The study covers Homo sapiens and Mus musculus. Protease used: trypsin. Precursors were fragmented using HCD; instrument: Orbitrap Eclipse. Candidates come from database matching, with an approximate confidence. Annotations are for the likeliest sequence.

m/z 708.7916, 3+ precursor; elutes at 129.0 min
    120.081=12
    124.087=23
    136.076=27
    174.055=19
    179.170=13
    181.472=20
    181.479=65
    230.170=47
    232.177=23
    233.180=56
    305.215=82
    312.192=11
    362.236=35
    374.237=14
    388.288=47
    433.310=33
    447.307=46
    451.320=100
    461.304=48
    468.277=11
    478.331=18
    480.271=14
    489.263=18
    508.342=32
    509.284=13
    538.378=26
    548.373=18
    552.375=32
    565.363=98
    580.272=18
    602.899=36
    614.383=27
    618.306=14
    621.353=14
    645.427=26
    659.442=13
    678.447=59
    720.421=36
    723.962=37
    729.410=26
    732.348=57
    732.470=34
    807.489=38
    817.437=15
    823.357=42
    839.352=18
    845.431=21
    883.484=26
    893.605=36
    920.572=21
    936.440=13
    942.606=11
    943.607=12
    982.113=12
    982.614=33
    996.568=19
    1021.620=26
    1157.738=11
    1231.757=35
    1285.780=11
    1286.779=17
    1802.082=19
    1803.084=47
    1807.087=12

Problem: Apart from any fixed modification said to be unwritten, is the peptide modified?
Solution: Yes, this peptide has a TMTpro tag on the N-terminus, a TMTpro tag on K3 and a TMTpro tag on K12.

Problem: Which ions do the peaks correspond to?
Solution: intact tag 305.215 | internal PIT 312.192 | b1 362.236 | a2 433.310 | b3++ 447.307 | y1 451.320 | b2 461.304 | y2 508.342 | b5++ 552.375 | y3 565.363 | b6++ 602.899 | b7++ 659.442 | y4 678.447 | b8++ 723.962 | y5 807.489 | b3 893.605 | y6 920.572 | y7 1021.620 | y9 1231.757

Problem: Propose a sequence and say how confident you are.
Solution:
1. [TMTpro]-GVK[TMTpro]PITLELGGK[TMTpro] (99%)

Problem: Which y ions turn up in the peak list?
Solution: y1, y2, y3, y4, y5, y6, y7 and y9.

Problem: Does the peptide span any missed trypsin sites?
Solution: It has none.